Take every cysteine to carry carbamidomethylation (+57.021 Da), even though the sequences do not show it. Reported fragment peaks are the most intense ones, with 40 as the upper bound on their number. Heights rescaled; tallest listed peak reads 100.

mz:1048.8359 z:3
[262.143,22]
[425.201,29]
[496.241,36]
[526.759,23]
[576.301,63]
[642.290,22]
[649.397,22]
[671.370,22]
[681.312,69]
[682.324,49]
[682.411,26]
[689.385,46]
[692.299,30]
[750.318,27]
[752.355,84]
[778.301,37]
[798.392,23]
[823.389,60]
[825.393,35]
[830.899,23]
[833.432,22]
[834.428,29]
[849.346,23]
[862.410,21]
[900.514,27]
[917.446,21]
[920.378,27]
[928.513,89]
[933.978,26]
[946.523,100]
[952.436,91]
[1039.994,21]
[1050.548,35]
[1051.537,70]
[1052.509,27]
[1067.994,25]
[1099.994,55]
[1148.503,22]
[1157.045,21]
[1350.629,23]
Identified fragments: 262.143 -> y2; 425.201 -> y3; 496.241 -> y4; 681.312 -> y6; 752.355 -> y7; 823.389 -> y8; 952.436 -> y9; 1350.629 -> y13; 1099.994 -> y21(2+); 576.301 -> b5; 689.385 -> b6; 833.432 -> b8; 946.523 -> b9; 1067.994 -> y21-64(2+); 671.370 -> b6-18; 928.513 -> b9-18
Matches:
1. YTPTLLGSIPFM(+15.99)GEAEAAEVVEAANAAYDK, 0.90
Modifications: oxidation on M12; Formula: C140H214N32O48S; Calculated mass: 3143.5009 Da; Precursor error: -4.8 ppm; Matched intensity: 55%; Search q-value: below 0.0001; Neutral mass: 3143.486 Da; Residues whose order the peaks leave open: Y1-L5, G7-S8, P10-A17, A18-V21, N25-A26, D29-K30

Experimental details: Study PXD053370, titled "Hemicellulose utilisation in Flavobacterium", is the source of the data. Sample source (organism): Flavobacterium sp. F52. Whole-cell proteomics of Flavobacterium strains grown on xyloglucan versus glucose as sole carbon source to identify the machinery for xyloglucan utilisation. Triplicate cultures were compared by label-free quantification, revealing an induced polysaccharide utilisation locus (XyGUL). Recorded for this sample: strain: DSM2064 (UW101); material: whole cells; medium: minimal A medium with xyloglucan. The protein sample was treated with trypsin for digestion. For these measurements the instrument was Orbitrap Fusion.